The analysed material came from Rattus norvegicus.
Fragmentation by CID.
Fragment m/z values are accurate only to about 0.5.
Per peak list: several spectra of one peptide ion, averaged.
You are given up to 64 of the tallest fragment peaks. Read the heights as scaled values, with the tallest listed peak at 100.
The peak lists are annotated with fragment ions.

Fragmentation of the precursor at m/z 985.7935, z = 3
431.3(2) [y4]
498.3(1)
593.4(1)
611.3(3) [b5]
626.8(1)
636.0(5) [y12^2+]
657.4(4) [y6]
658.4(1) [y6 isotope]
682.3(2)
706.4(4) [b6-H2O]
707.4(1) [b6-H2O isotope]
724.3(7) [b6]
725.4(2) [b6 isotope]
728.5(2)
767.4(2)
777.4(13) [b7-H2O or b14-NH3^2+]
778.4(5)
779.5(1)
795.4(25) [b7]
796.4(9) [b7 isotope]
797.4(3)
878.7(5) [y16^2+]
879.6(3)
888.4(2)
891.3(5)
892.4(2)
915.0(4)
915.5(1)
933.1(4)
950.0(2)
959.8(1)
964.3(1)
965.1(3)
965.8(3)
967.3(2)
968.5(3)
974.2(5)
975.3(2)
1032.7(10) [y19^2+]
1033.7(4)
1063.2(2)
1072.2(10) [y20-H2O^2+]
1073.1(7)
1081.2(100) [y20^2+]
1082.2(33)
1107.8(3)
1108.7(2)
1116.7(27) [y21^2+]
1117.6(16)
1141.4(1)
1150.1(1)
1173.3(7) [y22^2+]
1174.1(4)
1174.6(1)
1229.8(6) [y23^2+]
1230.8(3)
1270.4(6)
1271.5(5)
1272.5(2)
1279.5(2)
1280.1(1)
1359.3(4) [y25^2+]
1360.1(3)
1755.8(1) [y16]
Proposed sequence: HTC[Carbamidomethyl]VLIAPPPNPC[Carbamidomethyl]LDGSHTC[Carbamidomethyl]APEGQAR
Confidence: very strong, 99%
Mods: carbamidomethylation on C3, carbamidomethylation on C13 and carbamidomethylation on C20
Theoretical neutral mass: 2954.3586 Da
Protein match: Nidogen-2 (Nid2, B5DFC9)
Residues: 856-882
Protein's organism: Rattus norvegicus